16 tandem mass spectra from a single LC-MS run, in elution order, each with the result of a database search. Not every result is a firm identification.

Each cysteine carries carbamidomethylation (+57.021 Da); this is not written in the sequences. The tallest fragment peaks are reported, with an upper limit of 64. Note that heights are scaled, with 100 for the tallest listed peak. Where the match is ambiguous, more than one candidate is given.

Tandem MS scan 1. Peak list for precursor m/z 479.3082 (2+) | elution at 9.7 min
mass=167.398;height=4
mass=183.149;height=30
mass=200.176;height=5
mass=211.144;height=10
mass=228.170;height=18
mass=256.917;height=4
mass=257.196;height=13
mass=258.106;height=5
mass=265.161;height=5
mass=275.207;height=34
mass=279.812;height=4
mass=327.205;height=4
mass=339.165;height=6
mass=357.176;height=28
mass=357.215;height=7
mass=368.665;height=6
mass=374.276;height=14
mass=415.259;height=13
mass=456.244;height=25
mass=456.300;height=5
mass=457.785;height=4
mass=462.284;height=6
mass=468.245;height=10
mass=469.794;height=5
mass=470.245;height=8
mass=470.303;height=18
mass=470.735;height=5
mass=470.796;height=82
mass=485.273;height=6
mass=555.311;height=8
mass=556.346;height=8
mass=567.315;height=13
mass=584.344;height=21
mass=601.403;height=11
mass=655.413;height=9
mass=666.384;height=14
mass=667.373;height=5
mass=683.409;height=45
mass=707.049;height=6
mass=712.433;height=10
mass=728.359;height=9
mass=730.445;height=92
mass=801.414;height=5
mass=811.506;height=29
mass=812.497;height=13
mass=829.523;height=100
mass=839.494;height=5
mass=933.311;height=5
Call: KVEQVVKK
Confidence: 99%
Formula: C43H80N12O12 | Theoretical neutral mass: 956.6019 Da | Explained intensity: 84% | Order not fixed by the main ion series: none
Matched peaks:
ion	m/z
y_2	275.207
y_3	374.276
y_5	601.403
y_6	730.445
y_7	829.523
y_7 2+	415.259
b_2	228.170
b_3	357.215
b_4	485.273
b_5	584.344
b_6	683.409
b_7	811.506
y_2-H2O	257.196
y_6-H2O	712.433
y_7-NH3	812.497
b_2-NH3	211.144
b_4-NH3	468.245
b_5-NH3	567.315
b_6-NH3	666.384
a_2	200.176
a_5	556.346
a_6	655.413
prec-H2O 2+	470.303
prec-NH3 2+	470.796
int. EQ	258.106
int. QVV	327.205
int. VEQ-H2O	339.165
int. VEQ	357.176
int. VEQV	456.244

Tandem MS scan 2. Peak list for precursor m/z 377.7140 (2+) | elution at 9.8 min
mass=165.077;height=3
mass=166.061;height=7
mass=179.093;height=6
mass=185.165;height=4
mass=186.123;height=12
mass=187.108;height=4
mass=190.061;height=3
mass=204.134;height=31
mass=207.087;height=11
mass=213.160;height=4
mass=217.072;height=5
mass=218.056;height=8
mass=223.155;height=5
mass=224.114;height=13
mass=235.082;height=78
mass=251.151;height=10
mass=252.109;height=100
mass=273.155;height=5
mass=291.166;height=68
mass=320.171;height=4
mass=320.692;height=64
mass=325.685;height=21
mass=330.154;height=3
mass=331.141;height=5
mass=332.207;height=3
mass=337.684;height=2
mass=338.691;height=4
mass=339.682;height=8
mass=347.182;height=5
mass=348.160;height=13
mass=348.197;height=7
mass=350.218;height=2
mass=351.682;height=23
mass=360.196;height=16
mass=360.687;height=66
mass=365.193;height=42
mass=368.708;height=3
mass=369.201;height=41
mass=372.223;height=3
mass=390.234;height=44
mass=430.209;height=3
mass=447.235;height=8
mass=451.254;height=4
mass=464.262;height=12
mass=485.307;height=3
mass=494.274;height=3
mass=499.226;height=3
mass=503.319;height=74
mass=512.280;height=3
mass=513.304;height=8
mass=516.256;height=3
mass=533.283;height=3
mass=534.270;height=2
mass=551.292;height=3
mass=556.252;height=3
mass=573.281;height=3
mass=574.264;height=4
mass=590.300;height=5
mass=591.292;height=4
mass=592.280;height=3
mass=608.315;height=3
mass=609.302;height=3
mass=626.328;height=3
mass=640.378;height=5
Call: NHLVSGK
Confidence: 99%
Formula: C32H55N11O10 | Theoretical neutral mass: 753.4133 Da | Explained intensity: 72% | Order not fixed by the main ion series: none
Matched peaks:
ion	m/z
y_2	204.134
y_3	291.166
y_4	390.234
y_5	503.319
y_6	640.378
y_6 2+	320.692
b_2	252.109
b_3	365.193
b_4	464.262
b_5	551.292
b_6	608.315
y_2-H2O	186.123
y_2-NH3	187.108
y_3-H2O	273.155
y_4-H2O	372.223
y_5-H2O	485.307
b_2-NH3	235.082
b_3-H2O	347.182
b_4-NH3	447.235
b_5-H2O	533.283
b_5-NH3	534.270
b_6-H2O	590.300
b_6-NH3	591.292
a_2	224.114
prec-H2O 2+	368.708
prec-NH3 2+	369.201
int. LV-CO	185.165
int. LV	213.160
int. HL-CO	223.155
int. HL	251.151
int. HLV	350.218

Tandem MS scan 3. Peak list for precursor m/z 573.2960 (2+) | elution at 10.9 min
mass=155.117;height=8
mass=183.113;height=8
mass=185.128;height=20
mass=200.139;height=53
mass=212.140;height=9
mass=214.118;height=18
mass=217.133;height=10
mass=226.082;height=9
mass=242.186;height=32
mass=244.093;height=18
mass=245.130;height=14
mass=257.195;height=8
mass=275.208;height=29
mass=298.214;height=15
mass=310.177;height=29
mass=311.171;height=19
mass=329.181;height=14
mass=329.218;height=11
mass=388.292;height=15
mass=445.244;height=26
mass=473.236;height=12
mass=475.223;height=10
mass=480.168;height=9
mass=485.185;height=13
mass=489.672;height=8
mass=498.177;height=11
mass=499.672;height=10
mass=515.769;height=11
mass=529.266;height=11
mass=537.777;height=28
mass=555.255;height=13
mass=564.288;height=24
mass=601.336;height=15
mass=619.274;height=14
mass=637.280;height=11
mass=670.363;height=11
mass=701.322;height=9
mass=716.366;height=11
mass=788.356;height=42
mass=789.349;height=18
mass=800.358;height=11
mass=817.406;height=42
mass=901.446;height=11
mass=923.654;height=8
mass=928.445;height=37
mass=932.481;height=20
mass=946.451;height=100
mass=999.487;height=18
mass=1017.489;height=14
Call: AKETDKYYK
Confidence: 99%
Formula: C52H80N12O17 | Theoretical neutral mass: 1144.5764 Da | Explained intensity: 46% | Order not fixed by the main ion series: none
Matched peaks:
ion	m/z
y_2	310.177
y_3	473.236
y_4	601.336
y_5	716.366
y_6	817.406
y_7	946.451
y_8 2+	537.777
b_2	200.139
b_3	329.181
b_8	999.487
y_7-H2O	928.445
y_8-NH3 2+	529.266
b_2-NH3	183.113
b_3-H2O	311.171
prec-H2O 2+	564.288

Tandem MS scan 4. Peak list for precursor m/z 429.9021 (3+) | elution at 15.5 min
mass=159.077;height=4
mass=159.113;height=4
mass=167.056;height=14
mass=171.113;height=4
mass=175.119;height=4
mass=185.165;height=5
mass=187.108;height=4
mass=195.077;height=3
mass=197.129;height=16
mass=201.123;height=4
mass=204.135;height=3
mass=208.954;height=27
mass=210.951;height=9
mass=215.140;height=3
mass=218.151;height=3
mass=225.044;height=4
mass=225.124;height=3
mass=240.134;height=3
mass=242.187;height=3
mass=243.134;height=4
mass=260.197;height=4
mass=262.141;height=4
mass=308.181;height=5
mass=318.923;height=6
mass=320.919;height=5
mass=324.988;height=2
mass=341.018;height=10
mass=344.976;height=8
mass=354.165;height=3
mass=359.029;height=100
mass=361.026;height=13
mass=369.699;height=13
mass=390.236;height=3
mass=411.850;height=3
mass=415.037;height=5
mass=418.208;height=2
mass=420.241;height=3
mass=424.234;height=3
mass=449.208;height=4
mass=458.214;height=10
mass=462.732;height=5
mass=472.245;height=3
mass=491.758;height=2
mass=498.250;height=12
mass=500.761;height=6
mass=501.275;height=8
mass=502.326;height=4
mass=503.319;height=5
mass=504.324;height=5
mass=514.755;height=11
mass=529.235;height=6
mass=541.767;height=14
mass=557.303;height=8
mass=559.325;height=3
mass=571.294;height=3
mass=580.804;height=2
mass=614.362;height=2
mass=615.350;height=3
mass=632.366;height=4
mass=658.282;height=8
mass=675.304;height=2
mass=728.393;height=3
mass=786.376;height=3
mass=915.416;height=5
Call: DREQEKEIIK
Confidence: 90%
Formula: C54H94N16O20 | Theoretical neutral mass: 1286.6830 Da | Explained intensity: 14% | Order not fixed by the main ion series: D1-Q4
Matched peaks:
ion	m/z
y_2	260.197
y_4	502.326
b_4	529.235
b_5	658.282
b_6	786.376
b_7	915.416
b_7 2+	458.214
b_8 2+	514.755
b_9 2+	571.294
y_2-H2O	242.187
b_7-H2O 2+	449.208
prec-NH3 3+	424.234

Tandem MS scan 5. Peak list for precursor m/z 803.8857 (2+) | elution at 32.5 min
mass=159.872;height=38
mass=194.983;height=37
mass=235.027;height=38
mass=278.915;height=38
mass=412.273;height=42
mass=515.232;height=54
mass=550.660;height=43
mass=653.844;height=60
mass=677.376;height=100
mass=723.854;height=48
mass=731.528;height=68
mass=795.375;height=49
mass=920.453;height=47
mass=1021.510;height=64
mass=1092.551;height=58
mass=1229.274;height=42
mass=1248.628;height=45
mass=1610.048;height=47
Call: CPTGVATQDPNYRK
Confidence: 90%
Formula: C67H107N21O23S | Theoretical neutral mass: 1605.7569 Da | Explained intensity: 45% | Order not fixed by the main ion series: C1-T3, G4-V5, Q8-D9, P10-K14
Matched peaks:
ion	m/z
y_5	677.376
y_7	920.453
y_8	1021.510
y_9	1092.551
y_11	1248.628
b_5	515.232
prec-NH3 2+	795.375

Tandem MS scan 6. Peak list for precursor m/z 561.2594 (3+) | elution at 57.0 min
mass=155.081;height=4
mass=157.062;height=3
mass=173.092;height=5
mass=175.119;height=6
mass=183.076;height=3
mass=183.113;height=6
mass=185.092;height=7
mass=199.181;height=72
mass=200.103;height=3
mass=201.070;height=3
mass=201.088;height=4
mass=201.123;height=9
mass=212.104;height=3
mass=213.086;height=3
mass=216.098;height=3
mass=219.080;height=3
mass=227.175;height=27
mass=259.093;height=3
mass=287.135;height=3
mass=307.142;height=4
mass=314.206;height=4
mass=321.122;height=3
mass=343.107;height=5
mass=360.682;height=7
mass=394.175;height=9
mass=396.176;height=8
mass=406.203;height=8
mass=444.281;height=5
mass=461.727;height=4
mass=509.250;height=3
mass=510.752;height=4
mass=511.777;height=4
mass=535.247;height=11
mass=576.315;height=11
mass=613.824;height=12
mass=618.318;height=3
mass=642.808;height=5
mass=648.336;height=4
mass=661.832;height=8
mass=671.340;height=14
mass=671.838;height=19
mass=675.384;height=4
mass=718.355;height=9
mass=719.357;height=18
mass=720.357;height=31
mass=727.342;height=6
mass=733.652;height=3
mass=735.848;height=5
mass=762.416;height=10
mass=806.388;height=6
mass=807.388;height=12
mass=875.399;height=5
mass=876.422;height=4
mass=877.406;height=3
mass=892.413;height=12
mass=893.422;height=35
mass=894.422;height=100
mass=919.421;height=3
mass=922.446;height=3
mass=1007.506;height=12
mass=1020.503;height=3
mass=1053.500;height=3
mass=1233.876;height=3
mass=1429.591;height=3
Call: DPGQTYKEDIESGSR
Confidence: 90%
Formula: C69H108N20O29 | Theoretical neutral mass: 1680.7591 Da | Explained intensity: 11% | Order not fixed by the main ion series: D1-P2, G3-Q4, T5-Y6, S12-S14
Matched peaks:
ion	m/z
y_1	175.119
y_4	406.203
y_5	535.247
y_6	648.336
y_8	892.413
y_9	1020.503
y_9 2+	510.752
y_11 2+	642.808
b_2	213.086
b_8	919.421
a_2	185.092

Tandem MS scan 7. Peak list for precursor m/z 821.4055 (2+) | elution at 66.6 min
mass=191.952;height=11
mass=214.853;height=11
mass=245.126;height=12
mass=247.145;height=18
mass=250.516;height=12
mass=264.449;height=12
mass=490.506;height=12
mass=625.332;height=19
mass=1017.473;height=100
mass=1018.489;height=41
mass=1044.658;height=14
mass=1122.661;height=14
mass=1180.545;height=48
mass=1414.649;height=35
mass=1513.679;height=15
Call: KVAYYPGCSLEGAAR
Confidence: 60%
Matched peaks:
ion	m/z
y_10	1017.473
y_11	1180.545
y_13	1414.649
b_5	625.332

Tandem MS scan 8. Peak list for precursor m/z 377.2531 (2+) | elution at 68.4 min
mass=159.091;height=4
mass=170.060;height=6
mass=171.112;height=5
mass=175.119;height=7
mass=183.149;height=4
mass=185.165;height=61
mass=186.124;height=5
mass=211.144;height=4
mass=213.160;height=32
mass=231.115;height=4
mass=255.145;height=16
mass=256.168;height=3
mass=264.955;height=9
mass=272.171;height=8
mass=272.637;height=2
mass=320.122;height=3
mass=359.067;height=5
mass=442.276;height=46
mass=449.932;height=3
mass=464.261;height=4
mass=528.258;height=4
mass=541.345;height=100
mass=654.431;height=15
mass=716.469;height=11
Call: VLVGLPR
Confidence: 99%
Formula: C35H64N10O8 | Theoretical neutral mass: 752.4909 Da | Explained intensity: 82% | Order not fixed by the main ion series: G4-L5
Matched peaks:
ion	m/z
y_1	175.119
y_2	272.171
y_4	442.276
y_5	541.345
y_6	654.431
b_2	213.160
y_2-NH3	255.145
a_2	185.165
int. GL	171.112
int. LP-CO	183.149
int. LP	211.144

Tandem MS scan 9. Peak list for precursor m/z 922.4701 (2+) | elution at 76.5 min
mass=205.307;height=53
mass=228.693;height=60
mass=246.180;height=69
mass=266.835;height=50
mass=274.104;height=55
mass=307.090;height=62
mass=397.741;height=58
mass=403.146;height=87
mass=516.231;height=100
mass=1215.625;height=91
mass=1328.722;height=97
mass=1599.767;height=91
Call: SGEEIIIEERSPEEVK
Confidence: 90%
Formula: C78H130N20O31 | Theoretical neutral mass: 1842.9211 Da | Explained intensity: 46% | Order not fixed by the main ion series: S1-E3, I7-E14, V15-K16
Matched peaks:
ion	m/z
y_2	246.180
y_10	1215.625
b_3	274.104
b_4	403.146
b_5	516.231

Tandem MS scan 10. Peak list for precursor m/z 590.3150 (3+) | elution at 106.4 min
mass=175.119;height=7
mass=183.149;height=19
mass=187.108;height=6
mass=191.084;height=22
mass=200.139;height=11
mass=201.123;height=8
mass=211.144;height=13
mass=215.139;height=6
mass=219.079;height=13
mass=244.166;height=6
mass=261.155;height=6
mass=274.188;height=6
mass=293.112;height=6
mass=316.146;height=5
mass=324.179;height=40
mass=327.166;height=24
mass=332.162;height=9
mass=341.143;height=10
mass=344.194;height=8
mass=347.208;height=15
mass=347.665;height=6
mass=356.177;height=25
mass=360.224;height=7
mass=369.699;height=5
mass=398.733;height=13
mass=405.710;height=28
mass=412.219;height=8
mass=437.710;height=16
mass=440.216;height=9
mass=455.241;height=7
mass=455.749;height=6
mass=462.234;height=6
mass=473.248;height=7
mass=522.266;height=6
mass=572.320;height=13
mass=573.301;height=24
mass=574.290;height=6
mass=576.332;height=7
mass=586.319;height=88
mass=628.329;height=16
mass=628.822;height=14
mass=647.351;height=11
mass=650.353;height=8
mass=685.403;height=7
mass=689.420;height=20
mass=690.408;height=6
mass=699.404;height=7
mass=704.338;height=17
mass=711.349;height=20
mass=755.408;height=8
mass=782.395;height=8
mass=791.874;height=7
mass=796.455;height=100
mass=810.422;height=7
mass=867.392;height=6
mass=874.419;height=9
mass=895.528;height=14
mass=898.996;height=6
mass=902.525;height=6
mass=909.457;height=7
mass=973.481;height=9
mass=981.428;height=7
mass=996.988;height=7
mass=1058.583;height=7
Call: M(+15.99)AIELHYVPLPENVK
Confidence: 99%
Formula: C81H129N19O23S | Theoretical neutral mass: 1767.9229 Da | Explained intensity: 51% | Order not fixed by the main ion series: M1-A2, E4-L5, P11-E12, N13-K15
Matched peaks:
ion	m/z
y_3	360.224
y_5	586.319
y_6	699.404
y_7	796.455
y_7 2+	398.733
y_8	895.528
y_9	1058.583
b_2	219.079
b_3	332.162
b_5	574.290
b_6	711.349
b_6 2+	356.177
b_7	874.419
b_7 2+	437.710
b_8	973.481
b_6-CH4SO	647.351
a_2	191.084
int. PL-CO	183.149
int. PL	211.144
int. PEN	341.143
int. PENV	440.216
int. PLPENV	650.353

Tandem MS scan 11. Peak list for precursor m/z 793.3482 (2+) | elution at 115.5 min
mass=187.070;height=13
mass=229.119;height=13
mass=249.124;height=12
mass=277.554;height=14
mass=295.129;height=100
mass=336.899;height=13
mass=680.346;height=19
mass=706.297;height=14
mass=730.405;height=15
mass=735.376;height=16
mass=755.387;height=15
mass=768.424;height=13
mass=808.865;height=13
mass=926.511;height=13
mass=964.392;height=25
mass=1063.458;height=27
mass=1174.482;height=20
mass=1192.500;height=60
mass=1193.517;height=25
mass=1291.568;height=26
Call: GDKFEEEEVEVFE
Confidence: 90%
Formula: C70H100N14O28 | Theoretical neutral mass: 1584.6831 Da | Explained intensity: 58% | Order not fixed by the main ion series: G1-E8, F12-E13
Matched peaks:
ion	m/z
y_2	295.129
b_8	964.392
b_9	1063.458
b_10	1192.500
b_11	1291.568
b_10-H2O	1174.482
int. EV	229.119

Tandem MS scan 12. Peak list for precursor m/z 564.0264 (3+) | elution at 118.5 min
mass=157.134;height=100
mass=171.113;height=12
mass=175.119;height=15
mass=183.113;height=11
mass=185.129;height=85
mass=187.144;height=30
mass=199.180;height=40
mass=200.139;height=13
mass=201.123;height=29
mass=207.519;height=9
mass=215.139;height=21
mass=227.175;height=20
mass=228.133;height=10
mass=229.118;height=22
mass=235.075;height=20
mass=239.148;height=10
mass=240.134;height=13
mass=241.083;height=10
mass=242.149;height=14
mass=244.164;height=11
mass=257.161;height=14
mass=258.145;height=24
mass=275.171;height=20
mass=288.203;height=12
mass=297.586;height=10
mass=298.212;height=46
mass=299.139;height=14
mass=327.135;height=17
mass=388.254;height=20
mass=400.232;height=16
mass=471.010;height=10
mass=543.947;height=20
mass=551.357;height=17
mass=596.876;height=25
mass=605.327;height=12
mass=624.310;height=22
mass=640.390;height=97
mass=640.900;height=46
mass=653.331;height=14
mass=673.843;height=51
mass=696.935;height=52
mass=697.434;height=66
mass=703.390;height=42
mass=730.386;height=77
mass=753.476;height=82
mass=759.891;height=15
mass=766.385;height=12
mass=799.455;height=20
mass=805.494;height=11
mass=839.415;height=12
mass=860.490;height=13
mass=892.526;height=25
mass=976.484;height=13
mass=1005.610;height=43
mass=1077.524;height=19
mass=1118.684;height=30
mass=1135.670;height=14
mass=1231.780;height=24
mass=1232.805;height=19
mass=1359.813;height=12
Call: ALLISPERPIVLIQK
Confidence: 90%
Formula: C79H140N20O20 | Theoretical neutral mass: 1689.0553 Da | Explained intensity: 39% | Order not fixed by the main ion series: A1-L2, P6-L12, Q14-K15
Matched peaks:
ion	m/z
y_2	275.171
y_3	388.254
y_10 2+	596.876
y_11 2+	640.390
y_12 2+	696.935
y_13 2+	753.476
b_2	185.129
b_3	298.212
y_2-H2O	257.161
y_2-NH3	258.145
a_2	157.134
y_12 2+ iso1	697.434

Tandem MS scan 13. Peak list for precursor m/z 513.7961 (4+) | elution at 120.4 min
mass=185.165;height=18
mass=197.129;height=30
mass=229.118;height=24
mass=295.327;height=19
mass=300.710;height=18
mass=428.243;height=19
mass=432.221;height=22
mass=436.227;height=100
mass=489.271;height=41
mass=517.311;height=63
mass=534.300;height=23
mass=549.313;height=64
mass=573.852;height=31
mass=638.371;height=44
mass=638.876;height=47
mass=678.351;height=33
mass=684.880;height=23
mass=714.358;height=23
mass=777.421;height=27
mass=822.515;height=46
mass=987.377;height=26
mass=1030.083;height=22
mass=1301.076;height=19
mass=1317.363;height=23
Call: VKRPVEIPNLEVEIGFGR
Confidence: 90%
Formula: C93H154N26O26 | Theoretical neutral mass: 2051.1528 Da | Explained intensity: 63% | Order not fixed by the main ion series: V1-I7, P8-N9, G15-R18
Matched peaks:
ion	m/z
y_4	436.227
y_5	549.313
y_6	678.351
y_7	777.421
b_7	822.515
b_9 2+	517.311
b_10 2+	573.852
b_11 2+	638.371
int. PV	197.129
int. VE	229.118
b_11 2+ iso1	638.876

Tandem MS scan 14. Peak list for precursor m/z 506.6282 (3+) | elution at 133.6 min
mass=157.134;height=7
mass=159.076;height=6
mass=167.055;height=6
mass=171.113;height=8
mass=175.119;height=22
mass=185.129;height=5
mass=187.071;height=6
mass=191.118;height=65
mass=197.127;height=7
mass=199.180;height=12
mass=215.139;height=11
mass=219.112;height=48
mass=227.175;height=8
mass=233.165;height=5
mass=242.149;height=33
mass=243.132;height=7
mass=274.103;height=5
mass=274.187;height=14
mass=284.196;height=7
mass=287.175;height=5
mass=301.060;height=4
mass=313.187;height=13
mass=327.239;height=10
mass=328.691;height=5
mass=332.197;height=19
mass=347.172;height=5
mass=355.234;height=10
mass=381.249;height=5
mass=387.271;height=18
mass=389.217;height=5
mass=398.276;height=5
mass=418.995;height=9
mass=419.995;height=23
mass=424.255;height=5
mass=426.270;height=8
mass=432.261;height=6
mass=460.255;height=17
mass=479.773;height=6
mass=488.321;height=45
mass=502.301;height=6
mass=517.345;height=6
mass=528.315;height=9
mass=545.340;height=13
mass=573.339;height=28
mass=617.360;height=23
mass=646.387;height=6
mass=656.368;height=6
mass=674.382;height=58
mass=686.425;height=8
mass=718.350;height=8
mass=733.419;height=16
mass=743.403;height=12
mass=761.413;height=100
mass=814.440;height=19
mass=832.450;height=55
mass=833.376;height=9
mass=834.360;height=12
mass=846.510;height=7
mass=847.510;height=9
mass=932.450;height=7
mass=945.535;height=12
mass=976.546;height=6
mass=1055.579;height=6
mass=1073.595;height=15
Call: AFILGALASGETLVR
Confidence: 99%
Formula: C69H116N18O20 | Theoretical neutral mass: 1516.8613 Da | Explained intensity: 75% | Order not fixed by the main ion series: A1-F2
Matched peaks:
ion	m/z
y_1	175.119
y_2	274.187
y_3	387.271
y_4	488.321
y_5	617.360
y_6	674.382
y_7	761.413
y_8	832.450
y_9	945.535
y_11	1073.595
b_2	219.112
b_3	332.197
b_5	502.301
b_6	573.339
b_7	686.425
y_6-H2O	656.368
y_6-H2O 2+	328.691
y_7-H2O	743.403
y_8-H2O	814.440
y_11-H2O	1055.579
a_2	191.118
int. AL-CO	157.134
int. AS	159.076
int. LG	171.113
int. AL	185.129
int. GE	187.071
int. TL-H2O	197.127
int. IL-CO	199.180
int. TL	215.139
int. IL	227.175
int. LGA	242.149
int. SGE	274.103
int. ILG	284.196
int. GALA	313.187
int. ILGA	355.234

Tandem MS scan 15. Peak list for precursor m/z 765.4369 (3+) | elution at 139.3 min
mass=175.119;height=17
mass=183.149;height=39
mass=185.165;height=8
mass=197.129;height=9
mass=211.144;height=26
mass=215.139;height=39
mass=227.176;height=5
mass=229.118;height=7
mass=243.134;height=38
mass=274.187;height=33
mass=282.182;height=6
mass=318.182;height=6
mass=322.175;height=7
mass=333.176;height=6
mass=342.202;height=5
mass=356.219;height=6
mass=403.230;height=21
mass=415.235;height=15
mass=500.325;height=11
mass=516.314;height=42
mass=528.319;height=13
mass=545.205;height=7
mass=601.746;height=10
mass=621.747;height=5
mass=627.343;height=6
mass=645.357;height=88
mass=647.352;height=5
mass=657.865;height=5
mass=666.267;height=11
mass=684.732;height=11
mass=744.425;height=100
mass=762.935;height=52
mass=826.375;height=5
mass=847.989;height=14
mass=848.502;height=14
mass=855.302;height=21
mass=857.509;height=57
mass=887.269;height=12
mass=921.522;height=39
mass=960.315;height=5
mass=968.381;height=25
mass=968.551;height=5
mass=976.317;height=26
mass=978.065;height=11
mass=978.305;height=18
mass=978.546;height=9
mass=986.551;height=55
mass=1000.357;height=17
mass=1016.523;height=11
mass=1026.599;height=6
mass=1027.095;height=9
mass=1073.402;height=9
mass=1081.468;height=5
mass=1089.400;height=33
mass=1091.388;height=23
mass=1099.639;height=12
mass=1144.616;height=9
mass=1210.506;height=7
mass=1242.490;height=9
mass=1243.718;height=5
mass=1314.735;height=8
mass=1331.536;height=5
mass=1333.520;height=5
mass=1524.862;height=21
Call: ELPLFGIPIAVKDNILVEGEK
Confidence: 90%
Formula: C107H176N24O31 | Theoretical neutral mass: 2293.2933 Da | Explained intensity: 28% | Order not fixed by the main ion series: E1-L2, G6-I7, P8-I9, A10-V11, D13-E18, G19-K21
Matched peaks:
ion	m/z
y_3	333.176
y_9	1016.523
y_10	1144.616
y_12	1314.735
y_12 2+	657.865
y_14	1524.862
y_14 2+	762.935
y_16 2+	847.989
y_17 2+	921.522
y_18 2+	978.065
y_19 2+	1026.599
y_19 3+	684.732
b_2	243.134
b_3-H2O	322.175
a_2	215.139
int. PIA	282.182
int. LFG	318.182
int. LVE	342.202
int. PLFG	415.235
int. PLFGI	528.319
y_19 2+ iso1	1027.095

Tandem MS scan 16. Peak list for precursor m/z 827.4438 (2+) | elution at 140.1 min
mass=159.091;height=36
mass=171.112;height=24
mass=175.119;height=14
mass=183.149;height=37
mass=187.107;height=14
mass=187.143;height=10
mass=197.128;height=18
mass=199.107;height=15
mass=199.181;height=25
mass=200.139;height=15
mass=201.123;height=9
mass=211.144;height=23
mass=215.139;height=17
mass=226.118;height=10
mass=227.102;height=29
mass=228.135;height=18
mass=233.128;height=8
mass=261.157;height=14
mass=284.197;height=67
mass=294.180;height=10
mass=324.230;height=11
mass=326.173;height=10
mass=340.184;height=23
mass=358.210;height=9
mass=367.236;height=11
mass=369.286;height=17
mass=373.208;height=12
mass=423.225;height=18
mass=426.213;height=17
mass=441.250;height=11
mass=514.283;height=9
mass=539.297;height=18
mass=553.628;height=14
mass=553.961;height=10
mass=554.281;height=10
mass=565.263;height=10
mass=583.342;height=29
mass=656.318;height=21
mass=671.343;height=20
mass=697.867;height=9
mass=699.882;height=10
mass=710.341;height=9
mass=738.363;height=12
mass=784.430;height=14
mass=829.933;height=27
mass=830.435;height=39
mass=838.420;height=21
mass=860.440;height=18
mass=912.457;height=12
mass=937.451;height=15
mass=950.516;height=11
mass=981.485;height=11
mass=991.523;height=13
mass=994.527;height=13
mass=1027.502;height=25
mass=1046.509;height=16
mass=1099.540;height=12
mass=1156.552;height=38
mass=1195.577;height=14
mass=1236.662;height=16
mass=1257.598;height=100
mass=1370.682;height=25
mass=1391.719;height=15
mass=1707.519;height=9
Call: LGLITEDQLTEFFK
Confidence: 99%
Formula: C77H120N16O24 | Theoretical neutral mass: 1652.8661 Da | Explained intensity: 28% | Order not fixed by the main ion series: L1-G2, D7-Q8, T10-E11, F13-K14
Matched peaks:
ion	m/z
y_2	294.180
y_3	441.250
y_5	671.343
y_6	784.430
y_8	1027.502
y_9	1156.552
y_10	1257.598
y_11	1370.682
b_2	171.112
b_3	284.197

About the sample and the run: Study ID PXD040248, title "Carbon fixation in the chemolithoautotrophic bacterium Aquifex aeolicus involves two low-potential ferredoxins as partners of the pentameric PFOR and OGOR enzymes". Sample from Aquifex aeolicus. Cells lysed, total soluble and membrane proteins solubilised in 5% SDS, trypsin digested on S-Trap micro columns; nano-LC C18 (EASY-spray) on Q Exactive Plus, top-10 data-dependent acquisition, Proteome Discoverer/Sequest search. Recorded for this sample: strain: VF5; material: cells; medium: SME mineral medium with H2/CO2 and thiosulfate; time: late exponential phase; extract: soluble fraction. Digestion: trypsin. The spectra were recorded with HCD fragmentation.